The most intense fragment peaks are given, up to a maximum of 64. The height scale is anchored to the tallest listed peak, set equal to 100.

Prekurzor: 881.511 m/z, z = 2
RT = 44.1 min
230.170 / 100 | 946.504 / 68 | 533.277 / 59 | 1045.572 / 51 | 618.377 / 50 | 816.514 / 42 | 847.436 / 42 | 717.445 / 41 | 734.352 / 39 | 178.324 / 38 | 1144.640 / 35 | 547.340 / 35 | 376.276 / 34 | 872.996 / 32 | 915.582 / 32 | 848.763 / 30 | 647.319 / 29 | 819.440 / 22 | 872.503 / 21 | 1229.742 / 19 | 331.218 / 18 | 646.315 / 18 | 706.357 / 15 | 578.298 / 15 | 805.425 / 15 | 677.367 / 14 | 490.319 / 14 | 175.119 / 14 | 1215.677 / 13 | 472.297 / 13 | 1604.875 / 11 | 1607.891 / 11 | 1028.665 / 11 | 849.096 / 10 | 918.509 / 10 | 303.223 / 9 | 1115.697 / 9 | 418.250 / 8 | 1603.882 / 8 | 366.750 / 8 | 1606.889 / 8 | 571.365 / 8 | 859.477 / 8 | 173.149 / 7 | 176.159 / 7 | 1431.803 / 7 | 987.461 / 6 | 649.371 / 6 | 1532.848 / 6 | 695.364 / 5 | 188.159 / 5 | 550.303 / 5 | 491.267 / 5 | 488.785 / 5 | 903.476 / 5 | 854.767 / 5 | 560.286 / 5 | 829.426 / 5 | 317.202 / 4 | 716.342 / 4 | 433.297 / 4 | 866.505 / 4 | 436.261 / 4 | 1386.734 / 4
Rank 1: [+229.1629]-TSDNSIVVVAGNK[+229.1629]
Probability correct: 99%
Modifications: a TMT 6/10/11-plex tag on the N-terminus and a TMT 6/10/11-plex tag on K13
Intensity explained: 74%
Bond coverage: 12 of 12
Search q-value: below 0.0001
Protein: Myosin-binding protein C, fast-type (Mybpc2, Q5XKE0)
Residues: 544-556
Residues whose order the peaks leave open: none
Identified fragments: cleaved tag = 230.170 | a1+ = 303.223 | b1+ = 331.218 | y1+ = 376.276 | b2+ = 418.250 | y2+ = 490.319 | b3+ = 533.277 | y3+ = 547.340 | y4+ = 618.377 | b4+ = 647.319 | a5+ = 706.357 | b5-H2O+ = 716.342 | y5+ = 717.445 | b5+ = 734.352 | y6+ = 816.514 | a6+ = 819.440 | b6-H2O+ = 829.426 | b6+ = 847.436 | p-H2O++ = 872.503 | p-NH3++ = 872.996 | y7+ = 915.582 | a7+ = 918.509 | b7+ = 946.504 | y8+ = 1028.665 | b8+ = 1045.572 | y9+ = 1115.697 | b9+ = 1144.640 | b10+ = 1215.677 | y10+ = 1229.742 | b12+ = 1386.734 | y12+ = 1431.803

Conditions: The biological material was derived from Mus musculus. The proteins had been digested by trypsin. Acquisition was done on Orbitrap Fusion Lumos.